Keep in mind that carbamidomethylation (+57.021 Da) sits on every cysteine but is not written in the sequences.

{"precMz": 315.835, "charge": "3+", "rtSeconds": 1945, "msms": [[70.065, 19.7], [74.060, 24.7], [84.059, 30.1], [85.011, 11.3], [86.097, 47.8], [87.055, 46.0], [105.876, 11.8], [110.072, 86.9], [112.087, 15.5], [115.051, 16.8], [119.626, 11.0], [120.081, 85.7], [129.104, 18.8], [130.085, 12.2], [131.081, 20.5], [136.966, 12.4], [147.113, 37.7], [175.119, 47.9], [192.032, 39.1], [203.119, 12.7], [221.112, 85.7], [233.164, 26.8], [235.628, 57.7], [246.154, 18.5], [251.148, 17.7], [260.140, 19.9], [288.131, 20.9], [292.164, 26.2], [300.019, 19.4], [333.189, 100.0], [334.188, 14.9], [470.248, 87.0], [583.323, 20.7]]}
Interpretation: GGTFLHSAR, probability 0.99
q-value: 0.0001
Species: Streptococcus pneumoniae
Observed mass: 944.483 Da
Order not shown by the fragments: T3-F4
Peaks accounted for: 74.060: immonium T | 86.097: immonium L/I | 87.055: a(2) | 110.072: immonium H | 112.087: immonium R-NH3 | 115.051: b(2) | 120.081: immonium F | 175.119: y(1) | 235.628: y(4)++ | 246.154: y(2) | 333.189: y(3) | 470.248: y(4) | 583.323: y(5)

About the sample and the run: Taxonomy: Streptococcus pneumoniae TIGR4. The sample: strain: TIGR4; material: purified 70S ribosome; extract: in-gel trypsin digest, three gel slices. Proteins were cut into peptides with trypsin. Instrument = Q Exactive HF.